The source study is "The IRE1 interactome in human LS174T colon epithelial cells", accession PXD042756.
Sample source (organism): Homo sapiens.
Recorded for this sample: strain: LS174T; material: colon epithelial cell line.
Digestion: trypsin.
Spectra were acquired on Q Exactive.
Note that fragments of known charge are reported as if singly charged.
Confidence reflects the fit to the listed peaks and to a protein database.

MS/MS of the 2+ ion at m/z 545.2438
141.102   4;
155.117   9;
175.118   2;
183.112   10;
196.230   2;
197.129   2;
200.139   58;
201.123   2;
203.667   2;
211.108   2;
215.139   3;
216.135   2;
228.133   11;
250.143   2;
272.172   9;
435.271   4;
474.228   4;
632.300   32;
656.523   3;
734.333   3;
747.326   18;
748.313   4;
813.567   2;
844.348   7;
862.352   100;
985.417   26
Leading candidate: NIDDGTSDRP
Conf.: very high, 99%
Mods: none
Calculated mass: 1088.4734 Da
Cleavage: one end was not made by the enzyme
Stretches of unproven order: N1-I2, G5-T6, S7-D8, R9-P10
What each peak is: a2+ = 200.139, b2-NH3+ = 211.108, b2+ = 228.133, y2+ = 272.172, y4+ = 474.228, y6+ = 632.300, y7+ = 747.326, y8-H2O+ = 844.348, y8+ = 862.352